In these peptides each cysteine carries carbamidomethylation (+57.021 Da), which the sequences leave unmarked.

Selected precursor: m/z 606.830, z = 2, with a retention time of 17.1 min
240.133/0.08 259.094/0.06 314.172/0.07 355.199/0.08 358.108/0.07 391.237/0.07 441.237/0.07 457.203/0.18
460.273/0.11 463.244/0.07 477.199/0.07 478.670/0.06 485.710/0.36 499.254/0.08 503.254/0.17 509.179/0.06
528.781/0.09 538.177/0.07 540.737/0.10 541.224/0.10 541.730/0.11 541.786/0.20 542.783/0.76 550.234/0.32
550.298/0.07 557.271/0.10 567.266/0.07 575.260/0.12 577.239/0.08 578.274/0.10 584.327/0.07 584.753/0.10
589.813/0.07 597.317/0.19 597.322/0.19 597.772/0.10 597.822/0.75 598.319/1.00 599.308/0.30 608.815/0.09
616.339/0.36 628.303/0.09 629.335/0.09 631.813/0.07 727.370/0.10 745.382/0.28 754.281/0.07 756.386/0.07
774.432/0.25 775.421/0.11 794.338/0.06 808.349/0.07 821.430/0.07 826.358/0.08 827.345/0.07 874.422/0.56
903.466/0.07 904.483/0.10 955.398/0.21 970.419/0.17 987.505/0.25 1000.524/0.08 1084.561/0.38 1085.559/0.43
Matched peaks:
503.254 y4
616.339 y5
745.382 y6
874.422 y7
987.505 y8
1084.561 y9
542.783 y9^2+
597.322 b5
599.308 y5-17
727.370 y6-18
597.822 precursor-18^2+
598.319 precursor-17^2+
314.172 int(ELA)
1085.559 y9 isotope
Interpretation: KPLEELAQER (99%)
Mods: none
Share of listed intensity explained: 51%
Backbone bonds with an ion: 6 of 9
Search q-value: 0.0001
Order not fixed by the main ion series: A7-R10

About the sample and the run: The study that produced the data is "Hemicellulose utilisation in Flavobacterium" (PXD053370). The sample was taken from Flavobacterium sp. F52. Experimental condition: strain: DSM2064 (UW101); material: whole cells; medium: minimal A medium with glucose. Cleavage enzyme: trypsin. MS used: Orbitrap Fusion.